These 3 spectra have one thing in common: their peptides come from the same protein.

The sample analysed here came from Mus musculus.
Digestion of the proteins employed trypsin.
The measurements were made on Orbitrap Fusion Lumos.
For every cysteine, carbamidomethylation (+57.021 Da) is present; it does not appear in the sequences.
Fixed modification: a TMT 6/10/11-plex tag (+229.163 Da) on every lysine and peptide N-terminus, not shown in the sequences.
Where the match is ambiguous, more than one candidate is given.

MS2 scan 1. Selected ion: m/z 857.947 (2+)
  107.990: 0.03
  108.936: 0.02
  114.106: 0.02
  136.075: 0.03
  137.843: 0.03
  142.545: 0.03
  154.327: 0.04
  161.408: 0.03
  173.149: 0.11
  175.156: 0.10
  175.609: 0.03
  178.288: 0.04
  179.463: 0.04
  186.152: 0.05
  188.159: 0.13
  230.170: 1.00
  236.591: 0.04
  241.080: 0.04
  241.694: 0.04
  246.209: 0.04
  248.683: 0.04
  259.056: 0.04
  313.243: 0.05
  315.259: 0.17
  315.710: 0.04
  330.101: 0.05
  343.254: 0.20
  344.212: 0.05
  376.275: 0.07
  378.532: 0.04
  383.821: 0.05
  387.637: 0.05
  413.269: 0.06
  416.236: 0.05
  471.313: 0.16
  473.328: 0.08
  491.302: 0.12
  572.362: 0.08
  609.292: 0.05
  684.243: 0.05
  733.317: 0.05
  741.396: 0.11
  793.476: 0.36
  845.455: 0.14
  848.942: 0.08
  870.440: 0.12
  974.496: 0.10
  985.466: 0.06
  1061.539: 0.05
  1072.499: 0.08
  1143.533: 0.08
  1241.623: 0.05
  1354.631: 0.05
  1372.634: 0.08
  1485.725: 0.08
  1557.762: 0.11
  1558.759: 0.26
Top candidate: LQTASDESYKD - 99%
Interpreted peaks: y(2) 491.302, y(4) 741.396, y(5) 870.440, y(6) 985.466, y(7) 1072.499, y(8) 1143.533, y(10) 1372.634, b(1) 343.254, b(2) 471.313, b(3) 572.362, b(6) 845.455, b(7) 974.496, y(10)-18 1354.631, a(1) 315.259, parent-18^2 848.942, Imm-Y 136.075, whole tag 230.170

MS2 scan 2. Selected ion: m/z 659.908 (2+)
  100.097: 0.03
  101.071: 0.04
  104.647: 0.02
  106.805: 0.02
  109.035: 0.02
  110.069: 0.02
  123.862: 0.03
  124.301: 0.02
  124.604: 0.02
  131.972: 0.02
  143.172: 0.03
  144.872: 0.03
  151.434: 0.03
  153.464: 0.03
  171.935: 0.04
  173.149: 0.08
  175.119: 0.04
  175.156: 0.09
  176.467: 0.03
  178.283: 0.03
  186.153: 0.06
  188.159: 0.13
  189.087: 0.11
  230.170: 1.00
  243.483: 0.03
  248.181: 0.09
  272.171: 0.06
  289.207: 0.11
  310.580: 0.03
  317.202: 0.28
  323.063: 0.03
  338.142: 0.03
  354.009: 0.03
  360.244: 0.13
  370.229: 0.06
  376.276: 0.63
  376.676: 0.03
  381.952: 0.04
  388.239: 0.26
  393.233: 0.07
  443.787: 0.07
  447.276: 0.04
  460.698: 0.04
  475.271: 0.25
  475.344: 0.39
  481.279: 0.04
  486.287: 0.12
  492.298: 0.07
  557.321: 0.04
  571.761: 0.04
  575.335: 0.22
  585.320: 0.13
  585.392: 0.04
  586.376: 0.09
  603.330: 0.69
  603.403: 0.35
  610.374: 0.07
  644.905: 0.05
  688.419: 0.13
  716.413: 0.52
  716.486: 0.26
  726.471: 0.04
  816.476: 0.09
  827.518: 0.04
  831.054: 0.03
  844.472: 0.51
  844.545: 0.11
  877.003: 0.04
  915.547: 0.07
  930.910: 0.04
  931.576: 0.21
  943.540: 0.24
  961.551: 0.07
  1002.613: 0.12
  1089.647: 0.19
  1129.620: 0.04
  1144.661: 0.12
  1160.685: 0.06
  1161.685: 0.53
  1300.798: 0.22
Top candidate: SASQIQVK - 99%
Interpreted peaks: y(1) 376.276, y(2) 475.344, y(3) 603.403, y(4) 716.486, y(5) 844.545, y(6) 931.576, y(7) 1002.613, b(1) 317.202, b(2) 388.239, b(3) 475.271, b(4) 603.330, b(5) 716.413, b(6) 844.472, b(7) 943.540, y(3)-18 585.392, y(3)-17 586.376, y(5)-17 827.518, b(2)-18 370.229, b(4)-18 585.320, a(1) 289.207, a(2) 360.244, a(3) 447.276, a(4) 575.335, a(5) 688.419, a(6) 816.476, a(7) 915.547, Imm-Q 101.071, whole tag 230.170

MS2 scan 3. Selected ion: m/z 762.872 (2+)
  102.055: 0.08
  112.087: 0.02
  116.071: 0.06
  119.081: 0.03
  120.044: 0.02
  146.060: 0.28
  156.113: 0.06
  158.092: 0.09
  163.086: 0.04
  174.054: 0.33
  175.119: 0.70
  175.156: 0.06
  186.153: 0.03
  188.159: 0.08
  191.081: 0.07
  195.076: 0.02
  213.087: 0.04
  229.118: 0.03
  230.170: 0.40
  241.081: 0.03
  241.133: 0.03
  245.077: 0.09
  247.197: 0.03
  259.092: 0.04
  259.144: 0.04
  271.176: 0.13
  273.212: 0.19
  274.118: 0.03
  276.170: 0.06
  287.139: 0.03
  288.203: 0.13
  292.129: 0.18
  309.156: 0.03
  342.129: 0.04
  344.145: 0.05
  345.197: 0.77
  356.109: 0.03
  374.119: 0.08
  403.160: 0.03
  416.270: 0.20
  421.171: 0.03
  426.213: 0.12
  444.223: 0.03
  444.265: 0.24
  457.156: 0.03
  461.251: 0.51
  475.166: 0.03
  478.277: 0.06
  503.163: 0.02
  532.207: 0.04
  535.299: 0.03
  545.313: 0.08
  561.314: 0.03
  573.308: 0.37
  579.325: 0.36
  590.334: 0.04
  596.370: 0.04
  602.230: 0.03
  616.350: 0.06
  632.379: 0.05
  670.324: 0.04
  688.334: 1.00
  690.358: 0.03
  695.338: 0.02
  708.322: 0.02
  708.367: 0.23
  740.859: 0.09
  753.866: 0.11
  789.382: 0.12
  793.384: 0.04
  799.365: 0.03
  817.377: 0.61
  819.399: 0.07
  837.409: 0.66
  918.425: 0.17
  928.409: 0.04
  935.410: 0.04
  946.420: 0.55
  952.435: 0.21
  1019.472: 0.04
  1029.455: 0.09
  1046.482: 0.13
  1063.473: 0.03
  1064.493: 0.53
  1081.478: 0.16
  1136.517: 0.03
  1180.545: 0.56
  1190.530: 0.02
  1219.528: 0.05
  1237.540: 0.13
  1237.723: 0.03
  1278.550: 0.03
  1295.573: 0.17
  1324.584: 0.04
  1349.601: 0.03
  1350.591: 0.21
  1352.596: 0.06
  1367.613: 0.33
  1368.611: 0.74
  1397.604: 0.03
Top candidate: DVEDEETW(kyn)IR - 90%
Interpreted peaks: y(1) 175.119, y(2) 288.203, y(3) 478.277, y(4) 579.325, y(5) 708.367, y(6) 837.409, y(7) 952.435, y(8) 1081.478, y(9) 1180.545, b(1) 345.197, b(2) 444.265, b(3) 573.308, b(4) 688.334, b(5) 817.377, b(6) 946.420, b(8) 1237.540, y(1)-17 158.092, y(2)-17 271.176, y(3)-17 461.251, y(4)-18 561.314, y(5)-18 690.358, y(6)-18 819.399, y(7)-17 935.410, y(8)-18 1063.473, b(4)-18 670.324, b(5)-18 799.365, b(6)-18 928.409, b(7)-18 1029.455, b(8)-18 1219.528, a(2) 416.270, a(3) 545.313, a(5) 789.382, a(6) 918.425, parent-18^2 753.866, int. VE 229.118, int. EE-18 241.081, int. ED 245.077, int. EE 259.092, int. TW(kyn)-18 274.118, int. TW(kyn) 292.129, int. VED 344.145, int. EDE-18 356.109, int. EDE 374.119, int. ETW(kyn)-18 403.160, int. ETW(kyn) 421.171, int. DEET 475.166, int. EDEE 503.163, Imm-E 102.055, Imm-R-17 112.087, whole tag 230.170

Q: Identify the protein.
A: Spectrin alpha chain, non-erythrocytic 1 (Sptan1, P16546).